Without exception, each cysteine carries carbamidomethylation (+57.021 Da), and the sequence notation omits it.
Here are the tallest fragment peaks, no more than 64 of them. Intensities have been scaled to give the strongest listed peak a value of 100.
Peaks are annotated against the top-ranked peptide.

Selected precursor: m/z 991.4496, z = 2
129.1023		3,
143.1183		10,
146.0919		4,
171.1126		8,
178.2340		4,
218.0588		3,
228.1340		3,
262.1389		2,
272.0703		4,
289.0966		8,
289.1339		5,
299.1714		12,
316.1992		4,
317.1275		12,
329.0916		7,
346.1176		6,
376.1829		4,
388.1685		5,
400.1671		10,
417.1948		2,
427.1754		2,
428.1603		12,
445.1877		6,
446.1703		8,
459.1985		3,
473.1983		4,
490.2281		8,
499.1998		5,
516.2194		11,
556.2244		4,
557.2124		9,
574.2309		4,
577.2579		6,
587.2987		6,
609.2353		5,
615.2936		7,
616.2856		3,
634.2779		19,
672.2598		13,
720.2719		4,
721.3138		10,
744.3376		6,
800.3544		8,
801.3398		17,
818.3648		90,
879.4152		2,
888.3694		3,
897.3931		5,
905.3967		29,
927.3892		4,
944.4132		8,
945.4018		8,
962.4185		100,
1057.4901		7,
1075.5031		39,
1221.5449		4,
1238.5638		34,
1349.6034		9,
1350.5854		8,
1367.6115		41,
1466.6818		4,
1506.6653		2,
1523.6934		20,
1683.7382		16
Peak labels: [(262.1389, "y_2 +DK"), (376.1829, "y_3 +N"), (490.2281, "y_4 +N"), (577.2579, "y_5 +S"), (634.2779, "y_6 +G"), (721.3138, "y_7 +S"), (818.3648, "y_8 +P"), (905.3967, "y_9 +S"), (962.4185, "y_10 +G"), (1075.5031, "y_11 +I"), (1238.5638, "y_12 +Y"), (1367.6115, "y_13 +E"), (1466.6818, "y_14 +V"), (1523.6934, "y_15 +G"), (1683.7382, "y_16 +C"), (171.1126, "b_2 +AV"), (299.1714, "b_3 +Q"), (459.1985, "b_4 +C"), (516.2194, "b_5 +G"), (615.2936, "b_6 +V"), (744.3376, "b_7 +E"), (129.1023, "y_1-H2O"), (473.1983, "y_4-NH3"), (800.3544, "y_8-H2O"), (801.3398, "y_8-NH3"), (888.3694, "y_9-NH3"), (944.4132, "y_10-H2O"), (945.4018, "y_10-NH3"), (1057.4901, "y_11-H2O"), (1221.5449, "y_12-NH3"), (1349.6034, "y_13-H2O"), (1350.5854, "y_13-NH3"), (1506.6653, "y_15-NH3"), (897.3931, "y_17-H2O++"), (499.1998, "b_5-NH3"), (143.1183, "a_2"), (587.2987, "a_6"), (218.0588, "internal-CG"), (228.1340, "internal-VQ"), (289.0966, "internal-QC"), (317.1275, "internal-CGV"), (346.1176, "internal-QCG"), (388.1685, "internal-VQC"), (445.1877, "internal-VQCG"), (446.1703, "internal-CGVE")]
Top hit: AVQCGVEYIGSPSGSNNDK
Estimated probability: 0.99
Modified residues: only the fixed ones; Theoretical neutral mass: 1980.8847 Da; Mass error: -0.0 ppm; Species: Trichoplusia ni; Precursor neutral mass: 1980.885 Da

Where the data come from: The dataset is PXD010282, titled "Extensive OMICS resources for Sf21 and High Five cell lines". Species listed for the study: Spodoptera frugiperda and Trichoplusia ni. Experimental condition: strain: High Five; material: cells; extract: tryptic peptides, high pH reversed-phase prefractionated; method: MaxQuant Andromeda peak list, HCD FTMS. Digested with trypsin. Peaks come from MaxQuant's processed lists, in which most multiply charged fragments are given as 1+.